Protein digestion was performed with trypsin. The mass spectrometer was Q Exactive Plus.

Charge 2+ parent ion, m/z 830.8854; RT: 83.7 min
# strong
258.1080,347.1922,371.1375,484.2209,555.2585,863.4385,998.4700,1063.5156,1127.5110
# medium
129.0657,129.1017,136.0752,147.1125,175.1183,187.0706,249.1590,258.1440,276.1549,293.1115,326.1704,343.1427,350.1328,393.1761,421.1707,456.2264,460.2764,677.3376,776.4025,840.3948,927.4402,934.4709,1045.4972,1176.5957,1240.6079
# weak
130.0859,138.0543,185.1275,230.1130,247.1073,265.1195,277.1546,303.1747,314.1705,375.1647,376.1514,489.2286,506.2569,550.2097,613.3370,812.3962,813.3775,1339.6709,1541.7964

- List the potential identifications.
  AGEYIEASYM(ox)NLQR
Conf.: firm

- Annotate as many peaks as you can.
  y1+ at 175.1183; y2+ at 303.1747; y5+ at 677.3376; y6+ at 840.3948; y7+ at 927.4402; y8+ at 998.4700; y9+ at 1127.5110; b2+ at 129.0657; b3+ at 258.1080; b4+ at 421.1707; y5-CH4SO+ at 613.3370; y6-CH4SO+ at 776.4025; y7-CH4SO+ at 863.4385; y8-CH4SO+ at 934.4709; y9-CH4SO+ at 1063.5156; y9-H2O++ at 555.2585; y10-CH4SO+ at 1176.5957; a3+ at 230.1130; a4+ at 393.1761; IEA internal at 314.1705; GEY internal at 350.1328; imm. Y at 136.0752

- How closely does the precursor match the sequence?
  The computed m/z is 830.8854; the error is therefore 0.0 ppm.

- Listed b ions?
  b2, b3 and b4.

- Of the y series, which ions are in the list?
  y1, y2, y5, y6, y7, y8 and y9.

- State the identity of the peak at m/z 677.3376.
  m/z 677.3376 = y5+; the last 5 residues (MNLQR), charge 1+.